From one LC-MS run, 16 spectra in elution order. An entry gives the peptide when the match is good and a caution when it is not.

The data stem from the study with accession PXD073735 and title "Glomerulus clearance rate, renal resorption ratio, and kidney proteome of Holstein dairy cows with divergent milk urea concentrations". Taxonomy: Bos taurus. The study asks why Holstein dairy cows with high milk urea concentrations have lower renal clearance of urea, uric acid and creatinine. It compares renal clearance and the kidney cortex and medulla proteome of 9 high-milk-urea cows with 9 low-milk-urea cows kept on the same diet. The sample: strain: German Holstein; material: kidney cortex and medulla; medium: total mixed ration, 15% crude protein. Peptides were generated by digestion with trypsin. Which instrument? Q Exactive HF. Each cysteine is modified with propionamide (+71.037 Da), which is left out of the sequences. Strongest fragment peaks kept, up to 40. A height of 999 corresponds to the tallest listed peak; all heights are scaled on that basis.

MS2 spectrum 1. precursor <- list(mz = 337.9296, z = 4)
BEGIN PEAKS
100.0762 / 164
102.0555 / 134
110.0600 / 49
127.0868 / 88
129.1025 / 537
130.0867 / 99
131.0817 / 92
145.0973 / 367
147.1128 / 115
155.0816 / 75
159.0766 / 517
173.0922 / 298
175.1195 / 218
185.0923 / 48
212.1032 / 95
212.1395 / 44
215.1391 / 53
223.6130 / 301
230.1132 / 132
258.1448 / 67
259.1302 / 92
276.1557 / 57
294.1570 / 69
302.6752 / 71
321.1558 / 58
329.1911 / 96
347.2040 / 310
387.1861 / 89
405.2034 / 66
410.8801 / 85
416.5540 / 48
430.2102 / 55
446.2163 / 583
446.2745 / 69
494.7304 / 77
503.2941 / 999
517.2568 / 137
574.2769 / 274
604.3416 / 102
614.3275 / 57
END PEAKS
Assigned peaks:
- 147.1128: y1
- 276.1557: y2
- 405.2034: y3
- 416.5540: y10^3
- 129.1025: y1-H2O
- 130.0867: y1-NH3
- 258.1448: y2-H2O
- 259.1302: y2-NH3
- 387.1861: y3-H2O
- 430.2102: y7-H2O^2
- 494.7304: y8-H2O^2
- 212.1395: b2-H2O
- 102.0555: imm E
Assignment: TKLEENTKEEK (confidence 0.90)
Chemical formula: C56H97N15O23 | Theoretical neutral mass: 1347.6882 Da | Mass error: +0.8 ppm | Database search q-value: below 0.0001 | Order not fixed by the main ion series: K2-K8

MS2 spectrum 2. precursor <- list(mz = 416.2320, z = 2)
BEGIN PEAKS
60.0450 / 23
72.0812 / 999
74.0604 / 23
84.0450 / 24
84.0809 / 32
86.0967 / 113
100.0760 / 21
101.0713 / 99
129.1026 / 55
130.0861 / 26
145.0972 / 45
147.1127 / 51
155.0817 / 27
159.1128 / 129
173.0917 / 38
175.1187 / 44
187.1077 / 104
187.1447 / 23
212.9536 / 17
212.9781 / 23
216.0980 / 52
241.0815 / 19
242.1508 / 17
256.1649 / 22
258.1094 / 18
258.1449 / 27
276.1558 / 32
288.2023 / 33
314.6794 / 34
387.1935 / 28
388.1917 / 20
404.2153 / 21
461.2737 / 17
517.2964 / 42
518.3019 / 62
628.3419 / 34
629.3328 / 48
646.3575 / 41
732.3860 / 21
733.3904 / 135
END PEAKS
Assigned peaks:
- 147.1127: y1
- 276.1558: y2
- 404.2153: y3
- 517.2964: y4
- 732.3860: y6
- 187.1077: b2
- 129.1026: y1-H2O
- 130.0861: y1-NH3
- 258.1449: y2-H2O
- 387.1935: y3-NH3
- 159.1128: a2
- 216.0980: internal-SQ
- 242.1508: internal-QL
- 258.1094: internal-QE
- 60.0450: imm S
- 72.0812: imm V
- 84.0450: imm E-H2O
- 84.0809: imm K-NH3
- 86.0967: imm L/I
- 101.0713: imm Q
Assignment: VSQLQEK (confidence 0.99)
Chemical formula: C35H62N10O13 | Theoretical neutral mass: 830.4498 Da | Mass error: -0.4 ppm | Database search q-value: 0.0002 | Order not fixed by the main ion series: none

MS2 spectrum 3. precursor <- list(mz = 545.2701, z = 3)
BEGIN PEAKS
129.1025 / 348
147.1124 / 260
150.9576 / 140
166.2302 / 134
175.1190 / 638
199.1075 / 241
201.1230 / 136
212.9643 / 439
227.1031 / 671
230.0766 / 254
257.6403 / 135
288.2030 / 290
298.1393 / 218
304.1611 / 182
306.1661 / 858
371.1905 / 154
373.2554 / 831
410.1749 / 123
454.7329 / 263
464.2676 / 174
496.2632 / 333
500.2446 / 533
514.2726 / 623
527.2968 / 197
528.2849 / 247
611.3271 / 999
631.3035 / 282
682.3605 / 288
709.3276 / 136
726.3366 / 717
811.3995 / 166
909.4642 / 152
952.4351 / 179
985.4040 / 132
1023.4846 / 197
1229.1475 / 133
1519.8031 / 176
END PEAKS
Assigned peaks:
- 175.1190: y1
- 514.2726: y5
- 257.6403: y5^2
- 611.3271: y6
- 306.1661: y6^2
- 682.3605: y7
- 811.3995: y8
- 454.7329: y9^2
- 500.2446: b6
- 726.3366: b8
- 952.4351: b10
- 1023.4846: b11
- 199.1075: internal-PE-CO
- 227.1031: internal-PE
- 298.1393: internal-PEA
Assignment: KAGAGDPEPEAPPGQGR (confidence 0.90)
Chemical formula: C68H108N22O25 | Theoretical neutral mass: 1632.7856 Da | Mass error: +1.8 ppm | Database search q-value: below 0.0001 | Order not fixed by the main ion series: K1-D6, P7-E8, P13-G16

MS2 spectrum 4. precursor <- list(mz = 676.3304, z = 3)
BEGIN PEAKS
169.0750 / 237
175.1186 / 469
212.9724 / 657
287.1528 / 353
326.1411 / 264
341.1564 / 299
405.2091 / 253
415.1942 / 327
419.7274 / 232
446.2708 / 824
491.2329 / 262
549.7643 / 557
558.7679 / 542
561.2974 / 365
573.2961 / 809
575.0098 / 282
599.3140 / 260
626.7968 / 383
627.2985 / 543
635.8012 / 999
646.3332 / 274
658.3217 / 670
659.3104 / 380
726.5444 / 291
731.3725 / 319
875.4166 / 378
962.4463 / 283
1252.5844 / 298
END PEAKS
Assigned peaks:
- 405.2091: y5
- 573.2961: y7
- 287.1528: y7^2
- 731.3725: y9
- 875.4166: y11
- 962.4463: y12
- 558.7679: y14^2
- 635.8012: y16^2
- 415.1942: b6
- 599.3140: b8
- 549.7643: y14-H2O^2
- 1252.5844: y16-H2O
- 626.7968: y16-H2O^2
- 627.2985: y16-NH3^2
- 326.1411: b5-H2O
Assignment: AASGGAALASPGPGSGSGTPAGSGGK (confidence 0.90)
Chemical formula: C82H135N27O33 | Theoretical neutral mass: 2025.9716 Da | Mass error: -1.1 ppm | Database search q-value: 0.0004 | Order not fixed by the main ion series: A1-A6, A7-L8, A9-S10, P11-G12, P13-G14, G16-S17, G18-T19, P20-A21, G22-K26

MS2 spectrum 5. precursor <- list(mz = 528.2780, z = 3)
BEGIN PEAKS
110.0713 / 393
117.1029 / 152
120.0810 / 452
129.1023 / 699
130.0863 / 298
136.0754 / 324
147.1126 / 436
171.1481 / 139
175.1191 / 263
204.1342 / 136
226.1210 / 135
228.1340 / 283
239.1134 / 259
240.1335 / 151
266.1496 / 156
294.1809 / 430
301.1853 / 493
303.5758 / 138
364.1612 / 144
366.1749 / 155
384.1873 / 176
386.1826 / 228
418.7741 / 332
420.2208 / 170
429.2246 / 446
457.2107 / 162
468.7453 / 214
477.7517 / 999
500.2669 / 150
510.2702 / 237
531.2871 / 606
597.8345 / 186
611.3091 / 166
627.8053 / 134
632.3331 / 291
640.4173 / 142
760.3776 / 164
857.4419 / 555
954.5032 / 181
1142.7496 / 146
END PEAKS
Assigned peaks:
- 175.1191: y1
- 531.2871: y5
- 266.1496: y5^2
- 632.3331: y6
- 857.4419: y8
- 429.2246: y8^2
- 954.5032: y9
- 477.7517: y9^2
- 228.1340: b2
- 420.2208: y8-H2O^2
- 468.7453: y9-H2O^2
- 510.2702: b6-H2O
- 611.3091: b7-H2O
Assignment: VQGSGVTPPQTPTGTR (confidence 0.90)
Chemical formula: C66H111N21O24 | Theoretical neutral mass: 1581.8111 Da | Mass error: +0.7 ppm | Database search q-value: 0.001 | Order not fixed by the main ion series: V1-Q2, G3-T7, P9-Q10, P12-T15

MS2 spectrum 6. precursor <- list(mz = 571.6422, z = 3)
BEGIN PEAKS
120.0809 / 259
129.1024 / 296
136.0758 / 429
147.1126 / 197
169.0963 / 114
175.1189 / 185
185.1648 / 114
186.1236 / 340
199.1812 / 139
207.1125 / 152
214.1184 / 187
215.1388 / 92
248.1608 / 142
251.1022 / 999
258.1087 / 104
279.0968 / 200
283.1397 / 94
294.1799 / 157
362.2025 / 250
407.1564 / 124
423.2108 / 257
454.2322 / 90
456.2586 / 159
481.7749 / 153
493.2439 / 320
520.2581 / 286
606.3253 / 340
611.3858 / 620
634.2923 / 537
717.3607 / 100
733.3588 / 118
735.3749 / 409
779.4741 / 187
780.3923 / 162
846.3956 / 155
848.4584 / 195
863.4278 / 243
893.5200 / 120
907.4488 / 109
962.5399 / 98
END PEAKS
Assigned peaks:
- 175.1189: y1
- 520.2581: y4
- 634.2923: y5
- 733.3588: y6
- 611.3858: b5
- 779.4741: b7
- 893.5200: b8
- 456.2586: y4-CH4SO
- 962.5399: b9-H2O
- 481.7749: b9-H2O^2
- 283.1397: internal-PAN
Assignment: IRDLLPANSVNPM(+15.99)TR (confidence 0.99)
Chemical formula: C72H125N23O23S | Theoretical neutral mass: 1711.9039 Da | Mass error: +0.5 ppm | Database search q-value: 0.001 | Order not fixed by the main ion series: I1-L5, P6-A7, P12-T14
Apparently also in the isolation window: DYQELMNTK/2 at m/z 571.26, with y1 147.1126, y2 248.1608, b2 279.0968, y3 362.2025, b3 407.1564, y4 493.2439, y5 606.3253, y7 863.4278

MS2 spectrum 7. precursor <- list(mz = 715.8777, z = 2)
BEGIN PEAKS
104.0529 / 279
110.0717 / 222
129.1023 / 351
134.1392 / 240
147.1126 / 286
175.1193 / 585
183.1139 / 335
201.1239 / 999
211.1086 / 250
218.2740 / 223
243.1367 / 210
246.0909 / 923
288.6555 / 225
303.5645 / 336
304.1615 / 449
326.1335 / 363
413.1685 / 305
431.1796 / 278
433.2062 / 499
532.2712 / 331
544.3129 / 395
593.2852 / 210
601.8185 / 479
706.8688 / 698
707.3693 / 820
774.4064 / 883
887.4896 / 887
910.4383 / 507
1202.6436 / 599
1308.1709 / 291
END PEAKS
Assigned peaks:
- 175.1193: y1
- 304.1615: y2
- 433.2062: y3
- 532.2712: y4
- 774.4064: y6
- 887.4896: y7
- 544.3129: y9^2
- 1202.6436: y10
- 601.8185: y10^2
- 431.1796: b4
- 211.1086: b2-H2O
- 326.1335: b3-H2O
- 413.1685: b4-H2O
- 201.1239: a2
- 706.8688: precursor-H2O^2
- 707.3693: precursor-NH3^2
Assignment: EVDSLLNKVEER (confidence 0.99)
Chemical formula: C60H103N17O23 | Theoretical neutral mass: 1429.7413 Da | Mass error: -0.3 ppm | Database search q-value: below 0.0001 | Order not fixed by the main ion series: E1-V2, N7-K8

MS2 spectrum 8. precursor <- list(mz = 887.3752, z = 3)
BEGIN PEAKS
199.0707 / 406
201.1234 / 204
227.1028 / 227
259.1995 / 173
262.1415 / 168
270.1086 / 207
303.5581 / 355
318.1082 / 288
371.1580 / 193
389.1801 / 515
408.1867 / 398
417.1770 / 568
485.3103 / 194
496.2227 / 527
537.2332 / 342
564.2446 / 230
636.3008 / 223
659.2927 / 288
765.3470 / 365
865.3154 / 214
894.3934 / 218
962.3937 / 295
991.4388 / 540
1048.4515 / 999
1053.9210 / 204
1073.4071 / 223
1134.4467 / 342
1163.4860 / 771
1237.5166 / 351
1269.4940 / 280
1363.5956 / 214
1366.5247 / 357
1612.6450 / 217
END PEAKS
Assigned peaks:
- 408.1867: y3
- 537.2332: y4
- 636.3008: y5
- 765.3470: y6
- 894.3934: y7
- 991.4388: y8
- 496.2227: y8^2
- 1048.4515: y9
- 1163.4860: y10
- 1363.5956: y12
- 1134.4467: b10
- 1612.6450: b14
- 1053.9210: y18-H2O^2
- 199.0707: b2-H2O
- 270.1086: b3-H2O
- 371.1580: b4-H2O
- 1366.5247: b12-H2O
- 201.1234: internal-SL
- 227.1028: internal-PE
Assignment: DTATFGCHETYSLDGPEEVECSK (confidence 0.90)
Chemical formula: C111H166N28O44S2 | Theoretical neutral mass: 2659.1054 Da | Mass error: -0.6 ppm | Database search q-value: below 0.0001 | Order not fixed by the main ion series: D1-T10, S12-L13, C21-K23

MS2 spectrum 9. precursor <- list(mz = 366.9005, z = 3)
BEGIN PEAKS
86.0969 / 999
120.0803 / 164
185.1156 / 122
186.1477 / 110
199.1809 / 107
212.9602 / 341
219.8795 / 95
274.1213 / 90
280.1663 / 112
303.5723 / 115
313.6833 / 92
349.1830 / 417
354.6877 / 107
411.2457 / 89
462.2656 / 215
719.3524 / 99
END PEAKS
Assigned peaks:
- 349.1830: y3
- 462.2656: y4
- 199.1809: a2
- 86.0969: imm L/I
Assignment: LLLPSLISSR (confidence 0.60)

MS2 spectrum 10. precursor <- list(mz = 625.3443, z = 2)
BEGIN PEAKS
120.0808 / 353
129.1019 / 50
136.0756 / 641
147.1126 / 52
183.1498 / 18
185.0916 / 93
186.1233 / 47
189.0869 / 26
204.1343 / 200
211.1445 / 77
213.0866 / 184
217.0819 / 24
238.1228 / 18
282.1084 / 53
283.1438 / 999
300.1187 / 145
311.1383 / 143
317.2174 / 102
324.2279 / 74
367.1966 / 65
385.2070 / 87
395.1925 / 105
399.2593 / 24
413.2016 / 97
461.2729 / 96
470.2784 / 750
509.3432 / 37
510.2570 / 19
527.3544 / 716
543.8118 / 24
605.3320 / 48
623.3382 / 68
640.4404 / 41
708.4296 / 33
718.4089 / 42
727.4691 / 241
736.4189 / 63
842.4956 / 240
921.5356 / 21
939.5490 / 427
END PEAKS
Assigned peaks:
- 147.1126: y1
- 204.1343: y2
- 317.2174: y3
- 527.3544: y5
- 640.4404: y6
- 727.4691: y7
- 842.4956: y8
- 939.5490: y9
- 470.2784: y9^2
- 543.8118: y10^2
- 311.1383: b2
- 129.1019: y1-H2O
- 186.1233: y2-H2O
- 921.5356: y9-H2O
- 461.2729: y9-H2O^2
- 283.1438: a2
- 183.1498: internal-IP-CO
- 185.0916: internal-PD-CO
- 211.1445: internal-IP
- 213.0866: internal-PD
- 282.1084: internal-PDS-H2O
- 300.1187: internal-PDS
- 324.2279: internal-IPL
- 413.2016: internal-PDSI
- 510.2570: internal-PDSIP
- 623.3382: internal-PDSIPL
- 120.0808: imm F
- 136.0756: imm Y
Assignment: YFPDSIPLIGK (confidence 0.99)
Chemical formula: C61H92N12O16 | Theoretical neutral mass: 1248.6754 Da | Mass error: -1.1 ppm | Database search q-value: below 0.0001 | Order not fixed by the main ion series: P7-L8

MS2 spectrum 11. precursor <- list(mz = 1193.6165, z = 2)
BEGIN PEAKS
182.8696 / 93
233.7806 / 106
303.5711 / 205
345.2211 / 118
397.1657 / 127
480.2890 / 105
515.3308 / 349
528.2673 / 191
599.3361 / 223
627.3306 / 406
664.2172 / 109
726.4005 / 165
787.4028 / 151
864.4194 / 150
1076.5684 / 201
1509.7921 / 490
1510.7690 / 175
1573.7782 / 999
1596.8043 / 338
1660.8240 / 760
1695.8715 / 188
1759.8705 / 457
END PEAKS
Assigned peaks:
- 345.2211: y3
- 515.3308: y5
- 864.4194: y8
- 1076.5684: y10
- 1573.7782: y15
- 787.4028: y15^2
- 1660.8240: y16
- 1759.8705: y17
- 528.2673: b5
- 627.3306: b6
- 726.4005: b7
- 1596.8043: y16-CH4SO
- 1695.8715: y17-CH4SO
- 599.3361: a6
Assignment: LVEEGVVSPGDLDLVM(+15.99)SDGLGLR (confidence 0.90)
Chemical formula: C102H172N26O37S | Theoretical neutral mass: 2385.2097 Da | Mass error: +3.6 ppm | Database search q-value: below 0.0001 | Order not fixed by the main ion series: L1-G5, P9-D13, L14-V15, M16-D18, G19-L20, G21-R23

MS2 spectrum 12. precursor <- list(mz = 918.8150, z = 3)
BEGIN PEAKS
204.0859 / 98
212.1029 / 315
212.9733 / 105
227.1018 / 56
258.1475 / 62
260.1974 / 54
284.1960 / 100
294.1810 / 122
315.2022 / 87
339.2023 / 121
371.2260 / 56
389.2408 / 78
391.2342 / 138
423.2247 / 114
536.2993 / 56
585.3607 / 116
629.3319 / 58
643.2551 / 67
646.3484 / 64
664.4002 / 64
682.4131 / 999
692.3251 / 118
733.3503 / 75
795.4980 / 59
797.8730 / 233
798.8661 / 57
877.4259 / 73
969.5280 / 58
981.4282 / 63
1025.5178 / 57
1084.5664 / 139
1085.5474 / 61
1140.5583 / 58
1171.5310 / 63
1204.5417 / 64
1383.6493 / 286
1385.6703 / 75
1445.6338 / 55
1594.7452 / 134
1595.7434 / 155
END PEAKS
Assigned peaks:
- 260.1974: y2
- 389.2408: y3
- 585.3607: y5
- 682.4131: y6
- 795.4980: y7
- 969.5280: y8
- 1084.5664: y9
- 284.1960: b3
- 646.3484: b6
- 371.2260: y3-H2O
- 664.4002: y6-H2O
- 877.4259: y15-NH3^2
- 629.3319: b6-NH3
- 294.1810: internal-PPV
- 339.2023: internal-QPL
- 423.2247: internal-PPVE
Assignment: GILFSQPLQITDTQQDCIPPVELK (confidence 0.90)
Chemical formula: C123H200N30O39S | Theoretical neutral mass: 2753.4310 Da | Mass error: -2.8 ppm | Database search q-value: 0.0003 | Order not fixed by the main ion series: G1-L3, F4-Q6, P7-Q15, P20-V21, L23-K24

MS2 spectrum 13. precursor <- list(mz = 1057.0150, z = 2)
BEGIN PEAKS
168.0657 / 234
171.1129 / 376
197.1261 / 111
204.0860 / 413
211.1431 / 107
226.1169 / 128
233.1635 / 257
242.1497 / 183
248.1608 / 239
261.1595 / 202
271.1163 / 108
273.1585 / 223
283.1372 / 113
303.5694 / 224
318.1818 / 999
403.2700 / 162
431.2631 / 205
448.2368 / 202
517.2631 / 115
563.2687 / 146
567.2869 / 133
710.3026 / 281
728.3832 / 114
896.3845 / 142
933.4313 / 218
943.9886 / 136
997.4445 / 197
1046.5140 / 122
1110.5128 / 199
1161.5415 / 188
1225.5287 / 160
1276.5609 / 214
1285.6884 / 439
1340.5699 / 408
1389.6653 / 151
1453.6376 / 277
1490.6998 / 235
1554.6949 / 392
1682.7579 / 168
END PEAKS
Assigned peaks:
- 248.1608: y2
- 448.2368: y4
- 563.2687: y5
- 710.3026: y6
- 896.3845: y7
- 997.4445: y8
- 1110.5128: y9
- 1225.5287: y10
- 1340.5699: y11
- 1453.6376: y12
- 1554.6949: y13
- 1682.7579: y14
- 171.1129: b2
- 318.1818: b3
- 431.2631: b4
- 933.4313: y8-CH4SO
- 1046.5140: y9-CH4SO
- 1161.5415: y10-CH4SO
- 1276.5609: y11-CH4SO
- 1490.6998: y13-CH4SO
- 403.2700: a4
- 233.1635: internal-FI-CO
- 242.1497: internal-IQ
- 261.1595: internal-FI
Assignment: AVFIQTLDDLTWM(+15.99)DAETK (confidence 0.99)
Chemical formula: C94H145N21O32S | Theoretical neutral mass: 2112.0085 Da | Mass error: +3.3 ppm | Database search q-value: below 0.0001 | Order not fixed by the main ion series: A1-V2, A15-E16, T17-K18

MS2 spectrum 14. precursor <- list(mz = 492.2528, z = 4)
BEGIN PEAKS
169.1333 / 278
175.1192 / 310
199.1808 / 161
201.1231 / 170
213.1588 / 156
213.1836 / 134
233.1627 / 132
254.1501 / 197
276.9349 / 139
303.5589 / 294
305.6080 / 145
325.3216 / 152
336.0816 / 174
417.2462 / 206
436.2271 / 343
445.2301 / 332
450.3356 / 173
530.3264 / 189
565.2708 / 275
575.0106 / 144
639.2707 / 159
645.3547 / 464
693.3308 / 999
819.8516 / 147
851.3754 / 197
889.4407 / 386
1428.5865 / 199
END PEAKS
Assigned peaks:
- 175.1192: y1
- 436.2271: y3
- 565.2708: y4
- 693.3308: y6
- 889.4407: y8
- 445.2301: y8^2
- 851.3754: b7
- 254.1501: internal-PVG
Assignment: LAMQEFMILPVGAENFR (confidence 0.90)
Chemical formula: C89H140N22O24S2 | Theoretical neutral mass: 1964.9852 Da | Mass error: -1.6 ppm | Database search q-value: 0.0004 | Order not fixed by the main ion series: L1-M7, P10-V11, G12-A13, N15-F16

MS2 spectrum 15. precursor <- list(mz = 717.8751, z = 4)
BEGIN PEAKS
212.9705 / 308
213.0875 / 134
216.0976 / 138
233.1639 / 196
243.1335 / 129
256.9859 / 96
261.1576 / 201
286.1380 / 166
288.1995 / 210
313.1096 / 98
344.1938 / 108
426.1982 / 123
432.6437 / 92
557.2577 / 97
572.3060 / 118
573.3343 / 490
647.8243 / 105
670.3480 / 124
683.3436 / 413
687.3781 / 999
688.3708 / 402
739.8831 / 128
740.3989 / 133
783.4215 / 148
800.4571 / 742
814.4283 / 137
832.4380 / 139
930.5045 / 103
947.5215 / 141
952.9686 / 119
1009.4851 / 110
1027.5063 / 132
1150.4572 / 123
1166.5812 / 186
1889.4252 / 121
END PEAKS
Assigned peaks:
- 288.1995: y2
- 573.3343: y5
- 687.3781: y6
- 344.1938: y6^2
- 800.4571: y7
- 947.5215: y8
- 286.1380: b3
- 1166.5812: b11
- 647.8243: b12^2
- 683.3436: b13^2
- 739.8831: b14^2
- 670.3480: y6-NH3
- 783.4215: y7-NH3
- 930.5045: y8-NH3
- 952.9686: b18-NH3^2
- 213.0875: internal-DP
- 233.1639: internal-FL-CO
- 243.1335: internal-IE
- 261.1576: internal-FL
Assignment: LGDPAEYAHLVQAIIENSFLNGEVIR (confidence 0.90)
Chemical formula: C129H202N34O40 | Theoretical neutral mass: 2867.4818 Da | Mass error: -3.6 ppm | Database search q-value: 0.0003 | Order not fixed by the main ion series: L1-D3, P4-V11, I15-S18, G22-V24, I25-R26

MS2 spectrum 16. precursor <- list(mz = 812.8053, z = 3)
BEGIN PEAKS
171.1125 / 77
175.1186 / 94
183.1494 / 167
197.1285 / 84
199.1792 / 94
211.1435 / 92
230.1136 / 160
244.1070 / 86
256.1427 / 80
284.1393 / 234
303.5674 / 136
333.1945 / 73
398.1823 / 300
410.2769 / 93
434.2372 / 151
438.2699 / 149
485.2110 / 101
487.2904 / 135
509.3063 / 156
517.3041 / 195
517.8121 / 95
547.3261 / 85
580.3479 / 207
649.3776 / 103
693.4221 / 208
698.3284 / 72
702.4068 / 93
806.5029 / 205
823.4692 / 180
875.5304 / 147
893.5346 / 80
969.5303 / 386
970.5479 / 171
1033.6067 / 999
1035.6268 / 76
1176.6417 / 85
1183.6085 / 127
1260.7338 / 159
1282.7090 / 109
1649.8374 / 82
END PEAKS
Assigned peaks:
- 333.1945: y2
- 434.2372: y3
- 547.3261: y4
- 823.4692: y6
- 1033.6067: y8
- 517.3041: y8^2
- 1260.7338: y10
- 438.2699: b5
- 509.3063: b6
- 580.3479: b7
- 693.4221: b8
- 806.5029: b9
- 893.5346: b10
- 875.5304: b10-H2O
- 410.2769: a5
- 171.1125: internal-GI
- 183.1494: internal-LP-CO
- 197.1285: internal-PV
- 211.1435: internal-LP
- 256.1427: internal-PW-CO
- 284.1393: internal-PW
- 398.1823: internal-PWN
- 485.2110: internal-SPWN
- 487.2904: internal-LPLY
Assignment: APVGIAALISPWNLPLYLLTWK (confidence 0.98)
Chemical formula: C121H186N26O27 | Theoretical neutral mass: 2435.3981 Da | Mass error: -1.6 ppm | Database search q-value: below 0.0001 | Order not fixed by the main ion series: A1-I5, P11-W12, N13-L14, P15-L16, Y17-L18, W21-K22